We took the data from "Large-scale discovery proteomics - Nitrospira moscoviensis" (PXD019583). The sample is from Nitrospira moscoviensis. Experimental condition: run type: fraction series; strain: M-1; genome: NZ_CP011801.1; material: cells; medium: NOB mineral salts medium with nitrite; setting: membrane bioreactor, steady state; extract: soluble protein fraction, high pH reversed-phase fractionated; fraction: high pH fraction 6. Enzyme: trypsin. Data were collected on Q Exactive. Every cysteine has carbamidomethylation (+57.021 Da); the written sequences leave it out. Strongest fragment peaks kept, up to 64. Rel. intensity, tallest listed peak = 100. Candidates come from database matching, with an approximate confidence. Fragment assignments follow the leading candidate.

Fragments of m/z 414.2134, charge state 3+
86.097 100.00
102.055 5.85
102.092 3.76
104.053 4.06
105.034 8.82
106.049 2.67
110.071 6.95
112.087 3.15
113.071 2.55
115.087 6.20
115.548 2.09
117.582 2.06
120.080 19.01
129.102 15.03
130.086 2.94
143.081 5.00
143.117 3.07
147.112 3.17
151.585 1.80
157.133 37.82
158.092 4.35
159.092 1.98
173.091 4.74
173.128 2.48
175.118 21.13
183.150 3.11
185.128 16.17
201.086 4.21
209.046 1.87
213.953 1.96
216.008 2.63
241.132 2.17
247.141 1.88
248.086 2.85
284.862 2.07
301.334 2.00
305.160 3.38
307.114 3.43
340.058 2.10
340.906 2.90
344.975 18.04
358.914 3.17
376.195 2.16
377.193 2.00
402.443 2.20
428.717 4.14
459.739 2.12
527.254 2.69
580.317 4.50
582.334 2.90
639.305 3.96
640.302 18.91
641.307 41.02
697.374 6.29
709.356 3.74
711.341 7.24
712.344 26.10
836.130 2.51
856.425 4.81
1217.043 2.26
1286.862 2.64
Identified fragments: 175.118 = y1+ +R, 580.317 = y4+ +NYK, 709.356 = y5+ +E, 856.425 = y6+ +F, 428.717 = y6++, 185.128 = b2+ +LA, 158.092 = y1-NH3+, 157.133 = a2+, 115.087 = AA-CO internal, 143.081 = AA internal, 173.091 = AE-CO internal, 201.086 = AE internal, 86.097 = immonium L/I, 102.055 = immonium E, 112.087 = immonium R-NH3, 120.080 = immonium F
Shortlist:
1. LAAEFENYKR - 0.99
PTMs: none
Calculated monoisotopic mass: 1239.6248 Da
Error: -5.2 ppm
Explained intensity: 50%
Bonds covered: 5 of 9
Protein: Protein GrpE (grpE, A0A0K2GD65)
Species: Nitrospira moscoviensis
Observed mass: 1239.618 Da